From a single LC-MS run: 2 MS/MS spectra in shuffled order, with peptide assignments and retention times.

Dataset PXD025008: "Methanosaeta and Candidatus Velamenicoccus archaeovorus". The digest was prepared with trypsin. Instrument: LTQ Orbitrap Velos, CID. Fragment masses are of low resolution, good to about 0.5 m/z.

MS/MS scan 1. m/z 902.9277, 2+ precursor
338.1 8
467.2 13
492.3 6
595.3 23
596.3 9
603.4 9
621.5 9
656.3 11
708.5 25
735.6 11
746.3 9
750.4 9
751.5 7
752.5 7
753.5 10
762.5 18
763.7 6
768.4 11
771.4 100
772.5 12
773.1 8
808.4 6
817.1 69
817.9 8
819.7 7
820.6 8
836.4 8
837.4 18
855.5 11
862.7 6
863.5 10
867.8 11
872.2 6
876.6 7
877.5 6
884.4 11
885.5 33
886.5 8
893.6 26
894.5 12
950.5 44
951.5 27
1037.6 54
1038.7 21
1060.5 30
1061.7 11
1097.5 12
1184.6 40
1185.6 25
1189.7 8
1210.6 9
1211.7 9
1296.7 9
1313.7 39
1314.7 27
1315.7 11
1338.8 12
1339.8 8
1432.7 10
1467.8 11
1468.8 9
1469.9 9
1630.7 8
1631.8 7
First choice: TAYGVEFSGGQLQEYR (0.99)
Assigned peaks:
338.1 8 y2
467.2 13 y3
492.3 6 b5
595.3 23 y4
596.3 9 y4 M+1
603.4 9 b6-H2O
621.5 9 b6
656.3 11 none
708.5 25 y5
735.6 11 y13^2+
746.3 9 none
750.4 9 b7-H2O
751.5 7 none
752.5 7 none
753.5 10 none
762.5 18 none
763.7 6 none
768.4 11 b7
771.4 100 none
772.5 12 none
773.1 8 none
808.4 6 none
817.1 69 y14^2+
817.9 8 none
819.7 7 none
820.6 8 none
836.4 8 y6
837.4 18 b8-H2O
855.5 11 b8
862.7 6 none
863.5 10 none
867.8 11 none
872.2 6 none
876.6 7 y7-NH3
877.5 6 none
884.4 11 none
885.5 33 none
886.5 8 none
893.6 26 y7
894.5 12 y7 M+1
950.5 44 y8
951.5 27 y8 M+1
1037.6 54 y9
1038.7 21 y9 M+1
1060.5 30 none
1061.7 11 none
1097.5 12 b11
1184.6 40 y10
1185.6 25 y10 M+1
1189.7 8 none
1210.6 9 b12
1211.7 9 none
1296.7 9 y11-NH3
1313.7 39 y11
1314.7 27 y11 M+1
1315.7 11 none
1338.8 12 b13
1339.8 8 b13 M+1
1432.7 10 none
1467.8 11 b14
1468.8 9 b14 M+1
1469.9 9 none
1630.7 8 b15
1631.8 7 b15 M+1
RT: 48.3 min

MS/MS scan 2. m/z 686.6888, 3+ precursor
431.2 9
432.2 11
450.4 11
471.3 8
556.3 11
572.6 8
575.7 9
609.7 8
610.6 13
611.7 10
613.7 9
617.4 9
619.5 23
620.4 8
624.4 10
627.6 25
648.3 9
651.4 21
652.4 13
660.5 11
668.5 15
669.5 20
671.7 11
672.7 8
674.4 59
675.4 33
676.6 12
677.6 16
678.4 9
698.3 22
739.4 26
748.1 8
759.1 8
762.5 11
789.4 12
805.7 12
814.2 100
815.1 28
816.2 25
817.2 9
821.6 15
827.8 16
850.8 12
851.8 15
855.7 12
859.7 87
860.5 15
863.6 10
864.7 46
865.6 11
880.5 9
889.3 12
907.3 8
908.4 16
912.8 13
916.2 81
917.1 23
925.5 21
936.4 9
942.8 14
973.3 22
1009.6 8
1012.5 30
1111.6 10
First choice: GVHNAMLGGVITSFPM(ox)VGVR (0.99)
Assigned peaks:
431.2 9 none
432.2 11 none
450.4 11 none
471.3 8 none
556.3 11 none
572.6 8 none
575.7 9 none
609.7 8 none
610.6 13 none
611.7 10 none
613.7 9 none
617.4 9 none
619.5 23 b13^2+
620.4 8 none
624.4 10 none
627.6 25 none
648.3 9 none
651.4 21 none
652.4 13 none
660.5 11 none
668.5 15 y13^2+
669.5 20 none
671.7 11 none
672.7 8 none
674.4 59 y6
675.4 33 y6 M+1
676.6 12 none
677.6 16 none
678.4 9 none
698.3 22 none
739.4 26 none
748.1 8 none
759.1 8 none
762.5 11 b8-H2O
789.4 12 none
805.7 12 none
814.2 100 none
815.1 28 none
816.2 25 none
817.2 9 none
821.6 15 y7
827.8 16 none
850.8 12 none
851.8 15 none
855.7 12 none
859.7 87 none
860.5 15 none
863.6 10 none
864.7 46 b17^2+
865.6 11 none
880.5 9 none
889.3 12 none
907.3 8 none
908.4 16 y8
912.8 13 none
916.2 81 none
917.1 23 none
925.5 21 none
936.4 9 b10
942.8 14 b19^2+ or y18-H2O^2+
973.3 22 none
1009.6 8 y9
1012.5 30 none
1111.6 10 none
RT: 58.0 min